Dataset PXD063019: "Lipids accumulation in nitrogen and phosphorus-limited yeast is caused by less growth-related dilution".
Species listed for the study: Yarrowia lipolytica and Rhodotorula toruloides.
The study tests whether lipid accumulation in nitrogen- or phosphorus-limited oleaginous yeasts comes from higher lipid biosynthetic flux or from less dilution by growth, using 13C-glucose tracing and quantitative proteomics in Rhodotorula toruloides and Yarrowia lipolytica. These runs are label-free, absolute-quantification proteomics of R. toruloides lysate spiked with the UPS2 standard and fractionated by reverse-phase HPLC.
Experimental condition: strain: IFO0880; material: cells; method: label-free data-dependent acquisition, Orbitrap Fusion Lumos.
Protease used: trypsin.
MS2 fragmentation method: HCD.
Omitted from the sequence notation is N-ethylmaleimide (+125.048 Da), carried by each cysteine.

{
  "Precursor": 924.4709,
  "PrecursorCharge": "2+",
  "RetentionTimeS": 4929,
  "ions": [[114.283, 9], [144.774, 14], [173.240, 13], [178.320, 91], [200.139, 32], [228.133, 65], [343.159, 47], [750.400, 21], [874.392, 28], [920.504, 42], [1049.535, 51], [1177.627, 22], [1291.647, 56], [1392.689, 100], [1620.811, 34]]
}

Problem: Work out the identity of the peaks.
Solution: 750.40 y6; 920.50 y8; 1049.54 y9; 1291.65 y11; 1392.69 y12; 1620.81 y14; 228.13 b2; 343.16 b3; 200.14 a2

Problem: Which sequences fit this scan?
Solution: NLDITNQEAVDDFLIK
P(correct): 0.99

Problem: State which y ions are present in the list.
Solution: y6, y8, y9, y11, y12 and y14.

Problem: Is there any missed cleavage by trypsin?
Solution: No site was missed.